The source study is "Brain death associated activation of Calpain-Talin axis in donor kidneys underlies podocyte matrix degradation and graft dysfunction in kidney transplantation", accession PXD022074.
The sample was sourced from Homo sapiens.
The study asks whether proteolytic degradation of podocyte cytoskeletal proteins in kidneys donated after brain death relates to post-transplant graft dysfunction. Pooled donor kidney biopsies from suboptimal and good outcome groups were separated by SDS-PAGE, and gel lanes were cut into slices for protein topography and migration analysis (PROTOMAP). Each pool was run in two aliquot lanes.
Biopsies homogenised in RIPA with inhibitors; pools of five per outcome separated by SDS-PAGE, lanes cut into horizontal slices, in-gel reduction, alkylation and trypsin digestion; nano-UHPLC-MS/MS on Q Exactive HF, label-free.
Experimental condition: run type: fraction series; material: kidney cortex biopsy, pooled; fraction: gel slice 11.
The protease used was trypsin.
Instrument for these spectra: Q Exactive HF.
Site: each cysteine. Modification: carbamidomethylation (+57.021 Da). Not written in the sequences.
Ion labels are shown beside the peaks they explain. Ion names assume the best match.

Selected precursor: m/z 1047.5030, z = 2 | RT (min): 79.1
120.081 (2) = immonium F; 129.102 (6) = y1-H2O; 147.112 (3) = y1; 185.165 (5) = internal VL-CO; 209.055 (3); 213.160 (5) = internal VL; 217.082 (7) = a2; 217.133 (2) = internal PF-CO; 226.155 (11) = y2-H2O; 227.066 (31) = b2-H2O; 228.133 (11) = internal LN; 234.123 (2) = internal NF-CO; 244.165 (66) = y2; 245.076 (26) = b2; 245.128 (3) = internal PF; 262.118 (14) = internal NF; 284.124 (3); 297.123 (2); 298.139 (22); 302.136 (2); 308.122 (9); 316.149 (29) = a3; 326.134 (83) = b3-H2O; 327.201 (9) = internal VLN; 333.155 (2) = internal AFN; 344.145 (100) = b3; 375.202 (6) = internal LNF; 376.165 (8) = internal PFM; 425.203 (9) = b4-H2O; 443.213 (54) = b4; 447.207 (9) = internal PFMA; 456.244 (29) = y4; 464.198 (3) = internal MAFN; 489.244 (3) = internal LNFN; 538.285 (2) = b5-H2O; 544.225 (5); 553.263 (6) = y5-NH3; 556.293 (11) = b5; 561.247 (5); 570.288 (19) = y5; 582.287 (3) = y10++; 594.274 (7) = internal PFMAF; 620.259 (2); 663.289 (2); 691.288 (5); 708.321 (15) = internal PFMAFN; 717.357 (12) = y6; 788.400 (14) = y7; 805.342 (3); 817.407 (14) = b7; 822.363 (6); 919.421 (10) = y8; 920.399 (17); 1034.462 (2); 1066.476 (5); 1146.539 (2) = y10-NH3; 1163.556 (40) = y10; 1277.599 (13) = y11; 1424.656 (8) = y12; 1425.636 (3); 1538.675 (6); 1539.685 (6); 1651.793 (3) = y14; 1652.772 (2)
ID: [Acetyl]-DSVVLNFNPFMAFNPDPK, high, 85%
Mods: acetylation on the N-terminus; Calculated monoisotopic mass: 2092.9928 Da; Precursor error: -0.7 ppm; Matched intensity: 86%; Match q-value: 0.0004; From protein: Carnitine O-palmitoyltransferase 2, mitochondrial (CPT2, P23786); Residues: 125-142; Precursor neutral mass: 2092.991 Da; Stretches of unproven order: D1-S2, P9-F10, P15-D16